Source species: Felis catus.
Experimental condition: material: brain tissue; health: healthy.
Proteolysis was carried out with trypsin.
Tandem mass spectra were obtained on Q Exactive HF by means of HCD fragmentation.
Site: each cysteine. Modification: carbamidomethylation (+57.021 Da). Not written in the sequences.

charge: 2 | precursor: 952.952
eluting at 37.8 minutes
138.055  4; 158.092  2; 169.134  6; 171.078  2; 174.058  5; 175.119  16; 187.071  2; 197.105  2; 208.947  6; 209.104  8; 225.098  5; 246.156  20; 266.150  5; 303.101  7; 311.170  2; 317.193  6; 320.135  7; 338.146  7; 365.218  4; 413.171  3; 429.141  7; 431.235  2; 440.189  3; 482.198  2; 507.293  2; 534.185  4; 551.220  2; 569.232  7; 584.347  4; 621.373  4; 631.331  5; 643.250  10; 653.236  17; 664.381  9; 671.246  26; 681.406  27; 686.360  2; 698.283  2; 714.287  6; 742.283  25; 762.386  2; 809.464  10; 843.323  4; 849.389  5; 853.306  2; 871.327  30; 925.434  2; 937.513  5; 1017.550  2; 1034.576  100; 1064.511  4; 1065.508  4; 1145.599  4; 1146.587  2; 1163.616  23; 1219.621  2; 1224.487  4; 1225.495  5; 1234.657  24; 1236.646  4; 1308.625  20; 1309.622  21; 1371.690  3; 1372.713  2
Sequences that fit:
1) (+42.01)-MESGSHAEPGAGAPPAVAAR | near certain, 99%
Modifications: acetylation on the N-terminus | Chemical formula: C79H125N25O28S | Theoretical neutral mass: 1903.8847 Da | Explained intensity: 77% | Backbone bonds with an ion: 13 of 19 | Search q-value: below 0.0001 | From protein: MAP7 domain containing 1 (MAP7D1, A0ABI7YBN2) | Neutral mass: 1903.889 Da | Order not fixed by the main ion series: S3-S5, G10-A11, G12-A13, P15-V17
Peak assignments:
138.055  4 = n/a; 158.092  2 = y1-NH3; 169.134  6 = n/a; 171.078  2 = n/a; 174.058  5 = b1; 175.119  16 = y1; 187.071  2 = n/a; 197.105  2 = internal SH-CO; 208.947  6 = n/a; 209.104  8 = internal HA; 225.098  5 = internal SH; 246.156  20 = y2; 266.150  5 = internal APP; 303.101  7 = b2; 311.170  2 = n/a; 317.193  6 = y3; 320.135  7 = internal HAE-H2O; 338.146  7 = internal HAE; 365.218  4 = internal PPAV; 413.171  3 = n/a; 429.141  7 = b4-H2O; 431.235  2 = n/a; 440.189  3 = n/a; 482.198  2 = n/a; 507.293  2 = internal PPAVAA; 534.185  4 = b5; 551.220  2 = n/a; 569.232  7 = n/a; 584.347  4 = y6; 621.373  4 = n/a; 631.331  5 = n/a; 643.250  10 = a6; 653.236  17 = b6-H2O; 664.381  9 = y7-NH3; 671.246  26 = b6; 681.406  27 = y7; 686.360  2 = y15^2+; 698.283  2 = n/a; 714.287  6 = a7; 742.283  25 = b7; 762.386  2 = n/a; 809.464  10 = y9; 843.323  4 = n/a; 849.389  5 = n/a; 853.306  2 = n/a; 871.327  30 = b8; 925.434  2 = n/a; 937.513  5 = y11; 1017.550  2 = y12-NH3; 1034.576  100 = y12; 1064.511  4 = n/a; 1065.508  4 = n/a; 1145.599  4 = y13-H2O; 1146.587  2 = y13-NH3; 1163.616  23 = y13; 1219.621  2 = n/a; 1224.487  4 = b13; 1225.495  5 = b13 isotope; 1234.657  24 = y14; 1236.646  4 = n/a; 1308.625  20 = n/a; 1309.622  21 = n/a; 1371.690  3 = n/a; 1372.713  2 = n/a